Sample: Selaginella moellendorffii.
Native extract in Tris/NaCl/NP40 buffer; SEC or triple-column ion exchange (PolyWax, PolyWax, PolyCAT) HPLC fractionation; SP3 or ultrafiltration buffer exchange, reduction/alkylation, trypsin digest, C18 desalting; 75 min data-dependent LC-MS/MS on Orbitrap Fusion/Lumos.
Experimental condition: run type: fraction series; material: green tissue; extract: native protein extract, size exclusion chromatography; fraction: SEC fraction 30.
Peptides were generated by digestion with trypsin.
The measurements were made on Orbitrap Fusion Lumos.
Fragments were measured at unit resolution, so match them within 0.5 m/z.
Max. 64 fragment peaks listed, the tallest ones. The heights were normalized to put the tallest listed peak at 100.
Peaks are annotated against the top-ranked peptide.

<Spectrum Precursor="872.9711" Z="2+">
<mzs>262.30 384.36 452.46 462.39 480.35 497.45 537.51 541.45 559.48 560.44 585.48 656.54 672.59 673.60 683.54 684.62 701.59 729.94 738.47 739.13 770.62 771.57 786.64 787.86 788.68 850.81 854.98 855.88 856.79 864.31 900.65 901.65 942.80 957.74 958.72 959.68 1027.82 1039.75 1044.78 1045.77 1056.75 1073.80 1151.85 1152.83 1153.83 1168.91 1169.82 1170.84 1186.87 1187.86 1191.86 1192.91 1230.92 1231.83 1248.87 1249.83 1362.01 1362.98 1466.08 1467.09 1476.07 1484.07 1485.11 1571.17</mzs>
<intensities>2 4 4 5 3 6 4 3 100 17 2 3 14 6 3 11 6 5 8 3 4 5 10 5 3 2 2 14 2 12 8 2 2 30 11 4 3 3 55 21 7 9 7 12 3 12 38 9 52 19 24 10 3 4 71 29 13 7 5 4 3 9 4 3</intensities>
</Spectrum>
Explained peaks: 262.30 y2; 462.39 y4; 559.48 y5; 672.59 y6; 786.64 y7; 900.65 y8; 957.74 y9; 1044.78 y10; 1191.86 y11; 1248.87 y12; 1362.01 y13; 1476.07 y14; 738.47 y14++; 384.36 b4; 497.45 b5; 701.59 b7; 959.68 b10; 1073.80 b11; 1186.87 b12; 1484.07 b15; 1571.17 b16; 541.45 y5-H2O; 1027.82 y10-NH3; 1230.92 y12-H2O; 1231.83 y12-NH3; 537.51 b6-NH3; 683.54 b7-H2O; 684.62 b7-NH3; 770.62 b8-H2O; 771.57 b8-NH3; 942.80 b10-NH3; 1056.75 b11-NH3; 1168.91 b12-H2O; 1169.82 b12-NH3; 1466.08 b15-H2O; 864.31 parent-H2O++; 560.44 y5 13C; 901.65 y8 13C; 958.72 y9 13C; 1045.77 y10 13C; 1170.84 b12-NH3 13C; 1187.86 b12 13C; 1192.91 y11 13C; 1249.83 y12 13C; 1362.98 y13 13C; 1485.11 b15 13C
Candidates, best first:
* IGVNLGFSGNNLPSISR (prob. 99%)
Monoisotopic mass: 1743.9268 Da
Mass error: +0.5 ppm
Explained intensity: 89%
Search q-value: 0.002
Protein: Glucan endo-1,3-beta-D-glucosidase (SELMODRAFT_233178, D8S5L2)
Neutral mass: 1743.928 Da
Peptide ends: one end was not made by the enzyme
Order not fixed by the main ion series: I1-V3, S14-I15